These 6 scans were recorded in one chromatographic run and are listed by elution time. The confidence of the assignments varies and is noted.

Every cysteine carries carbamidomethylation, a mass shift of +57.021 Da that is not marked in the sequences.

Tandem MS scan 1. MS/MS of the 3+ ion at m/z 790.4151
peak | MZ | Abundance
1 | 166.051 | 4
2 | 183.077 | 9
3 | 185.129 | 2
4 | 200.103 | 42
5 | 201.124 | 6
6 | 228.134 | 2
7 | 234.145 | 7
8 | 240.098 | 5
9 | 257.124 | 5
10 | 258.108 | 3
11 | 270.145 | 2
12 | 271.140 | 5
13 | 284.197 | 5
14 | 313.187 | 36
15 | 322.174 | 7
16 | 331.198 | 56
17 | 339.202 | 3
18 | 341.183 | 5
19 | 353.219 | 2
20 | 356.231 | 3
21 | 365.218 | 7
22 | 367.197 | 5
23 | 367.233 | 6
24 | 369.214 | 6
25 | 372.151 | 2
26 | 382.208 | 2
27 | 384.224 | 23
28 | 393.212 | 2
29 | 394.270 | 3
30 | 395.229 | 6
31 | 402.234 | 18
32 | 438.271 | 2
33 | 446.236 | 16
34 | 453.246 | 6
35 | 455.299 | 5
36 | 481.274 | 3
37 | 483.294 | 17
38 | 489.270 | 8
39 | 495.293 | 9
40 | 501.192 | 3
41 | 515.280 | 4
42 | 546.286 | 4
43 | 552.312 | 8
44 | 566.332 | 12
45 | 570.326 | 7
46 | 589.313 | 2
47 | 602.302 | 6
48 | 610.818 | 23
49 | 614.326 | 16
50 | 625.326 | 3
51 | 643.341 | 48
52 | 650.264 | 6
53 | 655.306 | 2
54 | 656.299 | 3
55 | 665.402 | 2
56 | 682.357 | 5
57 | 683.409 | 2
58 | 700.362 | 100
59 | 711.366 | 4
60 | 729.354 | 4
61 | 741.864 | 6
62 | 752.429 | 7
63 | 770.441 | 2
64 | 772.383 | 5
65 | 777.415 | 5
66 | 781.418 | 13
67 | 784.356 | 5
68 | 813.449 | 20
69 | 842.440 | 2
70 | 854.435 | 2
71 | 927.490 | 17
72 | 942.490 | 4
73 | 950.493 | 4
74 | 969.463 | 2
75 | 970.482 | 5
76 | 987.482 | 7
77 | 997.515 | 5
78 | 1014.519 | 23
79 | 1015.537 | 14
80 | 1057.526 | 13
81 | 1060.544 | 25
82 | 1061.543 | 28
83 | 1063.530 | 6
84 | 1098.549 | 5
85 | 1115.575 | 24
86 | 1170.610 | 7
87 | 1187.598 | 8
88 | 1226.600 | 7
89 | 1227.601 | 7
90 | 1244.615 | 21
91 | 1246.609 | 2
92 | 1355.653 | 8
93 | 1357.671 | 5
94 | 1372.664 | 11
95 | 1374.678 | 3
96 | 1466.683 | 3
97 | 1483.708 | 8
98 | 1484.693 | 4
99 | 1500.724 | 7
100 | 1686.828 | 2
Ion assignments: y2 +SK 234.145, y3 +P 331.198, y4 +A 402.234, y5 +S 489.270, y6 +G 546.286, y7 +P 643.341, y7^2+ 322.174, y8 +G 700.362, y9 +L 813.449, y10 +N 927.490, y11 +S 1014.519, y12 +T 1115.575, y13 +E 1244.615, y14 +Q 1372.664, y15 +Q 1500.724, y17 +SV 1686.828, b2 +AQ 200.103, b3 +L 313.187, b4 +A 384.224, b5 +V 483.294, b6 +S 570.326, b7 +L 683.409, b8 +S 770.441, y7-H2O 625.326, y8-H2O 682.357, y12-NH3 1098.549, y13-H2O 1226.600, y14-NH3 1355.653, y15-NH3 1483.708, y15-H2O^2+ 741.864, b2-NH3 183.077, b4-NH3 367.197, b6-H2O 552.312, b7-H2O 665.402, b8-H2O 752.429, a4 356.231, a5 455.299, internal LA 185.129, internal SL 201.124, internal VQ 228.134, internal QE-H2O 240.098, internal QQ 257.124, internal QE 258.108, internal LAV 284.197, internal NLGP 382.208, y13-H2O iso1 1227.601
Best candidate: AQLAVSLSVQQETSNLGPGSAPSK (very strong)
Theoretical neutral mass: 2368.2234 Da
Source protein: Pre-mRNA cleavage complex 2 protein Pcf11 (PCF11, O94913)
Protein's organism: Homo sapiens

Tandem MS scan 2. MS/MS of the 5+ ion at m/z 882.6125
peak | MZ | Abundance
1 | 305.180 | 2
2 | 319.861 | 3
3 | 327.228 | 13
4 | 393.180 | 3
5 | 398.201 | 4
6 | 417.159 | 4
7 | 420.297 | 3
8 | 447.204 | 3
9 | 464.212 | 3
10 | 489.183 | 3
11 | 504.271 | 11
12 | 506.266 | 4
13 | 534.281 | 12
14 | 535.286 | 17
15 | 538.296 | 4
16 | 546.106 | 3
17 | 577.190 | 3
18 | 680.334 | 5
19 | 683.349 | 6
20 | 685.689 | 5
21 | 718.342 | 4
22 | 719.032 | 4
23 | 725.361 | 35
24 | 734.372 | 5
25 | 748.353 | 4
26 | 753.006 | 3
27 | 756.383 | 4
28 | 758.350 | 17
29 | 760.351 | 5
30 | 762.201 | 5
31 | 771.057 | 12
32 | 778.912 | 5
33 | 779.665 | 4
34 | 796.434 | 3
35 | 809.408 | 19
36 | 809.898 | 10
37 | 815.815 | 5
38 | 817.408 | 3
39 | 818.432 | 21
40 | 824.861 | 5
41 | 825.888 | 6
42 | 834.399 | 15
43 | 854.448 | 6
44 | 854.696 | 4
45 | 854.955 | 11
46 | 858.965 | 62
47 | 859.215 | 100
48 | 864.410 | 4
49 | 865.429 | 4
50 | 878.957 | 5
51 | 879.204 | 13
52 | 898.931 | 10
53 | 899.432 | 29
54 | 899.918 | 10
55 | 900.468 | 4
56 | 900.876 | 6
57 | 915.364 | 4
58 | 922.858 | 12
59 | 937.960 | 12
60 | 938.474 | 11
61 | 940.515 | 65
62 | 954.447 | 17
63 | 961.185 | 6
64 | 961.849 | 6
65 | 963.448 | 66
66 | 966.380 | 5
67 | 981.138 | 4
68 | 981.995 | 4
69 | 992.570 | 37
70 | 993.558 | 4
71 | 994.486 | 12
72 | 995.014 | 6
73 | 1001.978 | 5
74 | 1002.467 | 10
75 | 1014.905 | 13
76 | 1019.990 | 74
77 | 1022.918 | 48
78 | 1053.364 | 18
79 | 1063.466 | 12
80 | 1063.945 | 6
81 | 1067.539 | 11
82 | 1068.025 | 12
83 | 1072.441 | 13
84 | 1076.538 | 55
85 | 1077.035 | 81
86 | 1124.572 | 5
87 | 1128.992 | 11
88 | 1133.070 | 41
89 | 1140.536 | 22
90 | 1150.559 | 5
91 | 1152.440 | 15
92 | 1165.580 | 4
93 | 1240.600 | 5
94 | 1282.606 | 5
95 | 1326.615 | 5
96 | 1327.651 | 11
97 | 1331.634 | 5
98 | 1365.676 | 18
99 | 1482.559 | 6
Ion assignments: y3 +DMK 393.180, y4 +I 506.266, y6 +HD 758.350, y10 1140.536, y12 +PK 1365.676, y12^2+ 683.349, y15^2+ +NST 834.399, y16^2+ +E 898.931, y17^2+ +E 963.448, y18^2+ +L 1019.990, y18^3+ 680.334, y19^2+ +I 1076.538, y20^2+ +I 1133.070, y34^3+ 1282.606, y35^3+ +F 1331.634, b16^2+ 900.876, b18^2+ +ED 1022.918, b19^2+ +V 1072.441, b20^2+ +I 1128.992, y8-H2O 954.447, y13-NH3^2+ 725.361, y15-NH3^2+ 825.888, y19-H2O^2+ 1067.539, y19-NH3^2+ 1068.025, y20-NH3^2+ 1124.572, b4-H2O 398.201, b19-H2O^2+ 1063.466, b19-NH3^2+ 1063.945, internal NSVY 464.212, y16^2+ iso1 899.432, y19^2+ iso1 1077.035
Best candidate: LSSQFENSVYKGDDDDEDVIILEENSTPKPAVDHDIDMK isolated at M+1 (strong)
Theoretical neutral mass: 4407.0224 Da
Source protein: MORC family CW-type zinc finger protein 3 (MORC3, Q14149)
Protein's organism: Homo sapiens

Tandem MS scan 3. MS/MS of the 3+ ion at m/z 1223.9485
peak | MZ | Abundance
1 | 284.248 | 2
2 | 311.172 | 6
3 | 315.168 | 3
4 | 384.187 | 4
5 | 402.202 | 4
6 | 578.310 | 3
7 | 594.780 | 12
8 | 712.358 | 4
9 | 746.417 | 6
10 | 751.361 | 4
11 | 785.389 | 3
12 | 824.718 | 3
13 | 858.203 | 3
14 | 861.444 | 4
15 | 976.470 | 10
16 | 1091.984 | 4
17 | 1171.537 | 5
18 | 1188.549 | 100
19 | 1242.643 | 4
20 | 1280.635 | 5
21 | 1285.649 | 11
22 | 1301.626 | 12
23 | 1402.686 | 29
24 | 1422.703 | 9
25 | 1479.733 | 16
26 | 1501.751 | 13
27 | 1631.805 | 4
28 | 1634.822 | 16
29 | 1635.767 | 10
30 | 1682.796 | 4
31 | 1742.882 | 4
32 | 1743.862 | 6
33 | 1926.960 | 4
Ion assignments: y6 746.417, y7 +D 861.444, y8 +D 976.470, y10 +PD 1188.549, y10^2+ 594.780, y11 +I 1301.626, y12 +T 1402.686, y13 +V 1501.751, y15 +IQ 1742.882, y22^2+ 1242.643, y26^2+ 1422.703, y27^2+ +N 1479.733, y30^2+ +PNV 1634.822, b3 +INS 315.168, b4 +S 402.202, b7 +PNV 712.358, y10-NH3 1171.537, b4-H2O 384.187, b17-NH3 1682.796, internal PNV 311.172
Best candidate: INSSPNVNTTASGVEDLN[Deamidated]IIQVTIPDDDNERLSK (very weak); or INSSPNVN[Deamidated]TTASGVEDLNIIQVTIPDDDNERLSK (very weak); or INSSPNVNTTASGVEDLNIIQ[Deamidated]VTIPDDDNERLSK (very weak); or INSSPNVNTTASGVEDLNIIQVTIPDDDNERLSK isolated at M+1 (very weak)
Source protein: General transcription factor II-I (GTF2I, P78347)
Protein's organism: Homo sapiens

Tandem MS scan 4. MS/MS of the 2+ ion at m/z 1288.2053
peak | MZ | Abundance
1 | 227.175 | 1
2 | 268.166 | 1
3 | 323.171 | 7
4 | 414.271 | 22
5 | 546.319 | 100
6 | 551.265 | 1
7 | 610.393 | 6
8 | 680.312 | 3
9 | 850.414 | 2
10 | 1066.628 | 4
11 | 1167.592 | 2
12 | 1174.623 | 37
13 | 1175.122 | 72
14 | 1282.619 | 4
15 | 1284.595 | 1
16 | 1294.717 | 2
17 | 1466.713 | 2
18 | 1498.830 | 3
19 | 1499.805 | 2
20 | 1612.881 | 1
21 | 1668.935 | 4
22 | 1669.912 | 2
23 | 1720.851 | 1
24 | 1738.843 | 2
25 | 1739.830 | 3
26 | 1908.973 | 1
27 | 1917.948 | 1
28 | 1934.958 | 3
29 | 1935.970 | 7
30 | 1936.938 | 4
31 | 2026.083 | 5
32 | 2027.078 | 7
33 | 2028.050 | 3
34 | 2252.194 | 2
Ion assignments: y4 414.271, y6 +PV 610.393, y11 1066.628, y15 1498.830, y17 +GL 1668.935, y20 +PME 2026.083, y23^2+ +PPQ 1174.623, b2 +II 227.175, internal APV 268.166, internal PPQ 323.171, internal PPQPM 551.265, internal PPQPME 680.312, y23^2+ iso1 1175.122, y20 iso1 2027.078
Best candidate: IIPPQPMEGLGFLDALNSAPVPGIK isolated at M+1 (strong)
Theoretical neutral mass: 2573.3927 Da
Source protein: Serine/threonine-protein phosphatase 1 regulatory subunit 10 (PPP1R10, Q96QC0)
Protein's organism: Homo sapiens

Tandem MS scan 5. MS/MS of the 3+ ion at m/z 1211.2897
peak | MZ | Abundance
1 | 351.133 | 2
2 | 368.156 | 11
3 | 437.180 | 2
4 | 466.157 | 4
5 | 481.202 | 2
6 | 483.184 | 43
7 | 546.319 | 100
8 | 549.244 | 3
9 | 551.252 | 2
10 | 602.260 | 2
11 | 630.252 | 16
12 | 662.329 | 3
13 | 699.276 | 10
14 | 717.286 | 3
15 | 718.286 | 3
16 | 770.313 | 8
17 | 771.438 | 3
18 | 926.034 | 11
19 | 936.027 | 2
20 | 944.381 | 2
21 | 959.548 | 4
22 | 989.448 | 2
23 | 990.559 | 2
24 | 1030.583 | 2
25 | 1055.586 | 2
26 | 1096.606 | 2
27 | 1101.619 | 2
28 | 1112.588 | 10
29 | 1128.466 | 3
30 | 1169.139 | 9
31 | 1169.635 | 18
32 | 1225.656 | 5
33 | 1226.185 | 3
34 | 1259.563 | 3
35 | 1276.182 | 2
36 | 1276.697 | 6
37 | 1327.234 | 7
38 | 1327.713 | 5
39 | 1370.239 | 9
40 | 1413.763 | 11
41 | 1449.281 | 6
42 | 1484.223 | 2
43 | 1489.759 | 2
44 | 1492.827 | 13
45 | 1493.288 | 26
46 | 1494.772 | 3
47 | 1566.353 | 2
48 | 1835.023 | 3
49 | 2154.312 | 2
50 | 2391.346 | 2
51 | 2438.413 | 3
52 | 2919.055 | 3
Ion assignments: y4 549.244, y5 +L 662.329, y8 +ALL 959.548, y9 +A 1030.583, y10 +A 1101.619, y14^2+ 771.438, y17^2+ +PIV 926.034, y18^2+ +E 990.559, y20^2+ +DE 1112.588, y21^2+ +L 1169.139, y22^2+ +I 1225.656, y23^2+ +T 1276.182, y25^2+ +ST 1370.239, y26^2+ +S 1413.763, y27^2+ +A 1449.281, y29^2+ +FS 1566.353, b3-NH3 368.156, b4-NH3 483.184, b5-NH3 630.252, b6-NH3 717.286, b6-NH3 iso1 718.286, y21^2+ iso1 1169.635
Best candidate: QQQDFSASSTTILDEEPIVNRGLAAALLLCQNK isolated at M+1 (strong)
Theoretical neutral mass: 3629.8359 Da
Source protein: U4/U6.U5 tri-snRNP-associated protein 1 (SART1, O43290)
Protein's organism: Homo sapiens

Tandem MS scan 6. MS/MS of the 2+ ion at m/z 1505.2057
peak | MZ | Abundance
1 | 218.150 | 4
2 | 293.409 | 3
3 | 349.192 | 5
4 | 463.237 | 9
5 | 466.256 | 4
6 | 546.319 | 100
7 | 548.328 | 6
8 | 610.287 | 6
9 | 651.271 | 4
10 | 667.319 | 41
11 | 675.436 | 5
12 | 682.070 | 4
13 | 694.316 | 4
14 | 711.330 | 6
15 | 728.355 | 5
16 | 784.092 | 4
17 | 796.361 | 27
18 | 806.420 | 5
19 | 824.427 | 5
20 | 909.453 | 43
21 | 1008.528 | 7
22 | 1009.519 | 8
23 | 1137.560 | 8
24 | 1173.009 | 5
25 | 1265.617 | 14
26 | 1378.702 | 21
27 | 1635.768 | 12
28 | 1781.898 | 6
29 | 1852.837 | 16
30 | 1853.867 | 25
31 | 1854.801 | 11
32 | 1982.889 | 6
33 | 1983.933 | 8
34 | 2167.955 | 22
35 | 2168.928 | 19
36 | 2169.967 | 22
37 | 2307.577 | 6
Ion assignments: y2 +AK 218.150, y3 +M 349.192, y4 +N 463.237, y6 +GF 667.319, y7 +E 796.361, y8 +L 909.453, y9 +V 1008.528, y10 +E 1137.560, y11 +Q 1265.617, y12 +L 1378.702, y16 1852.837, y19 +GEE 2167.955, b7 728.355, b6-NH3 610.287, b7-NH3 711.330, b8-NH3 824.427, b17-H2O 1853.867, b17-NH3 1854.801, b18-H2O 1982.889
Best candidate: LDLNGNTLGEEGCEQLQEVLEGFNMAK isolated at M+1 (strong)
Theoretical neutral mass: 3007.3903 Da
Source protein: Ran GTPase-activating protein 1 (RANGAP1, P46060)
Protein's organism: Homo sapiens

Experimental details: Sample from Homo sapiens. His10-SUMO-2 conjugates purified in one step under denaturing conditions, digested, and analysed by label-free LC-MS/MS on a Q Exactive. Recorded for this sample: strain: U2OS; treatment: untreated; time: 0 h; extract: His10-SUMO-2 conjugate purification (denaturing). Protein cleavage by trypsin. Note that fragmentation was by HCD.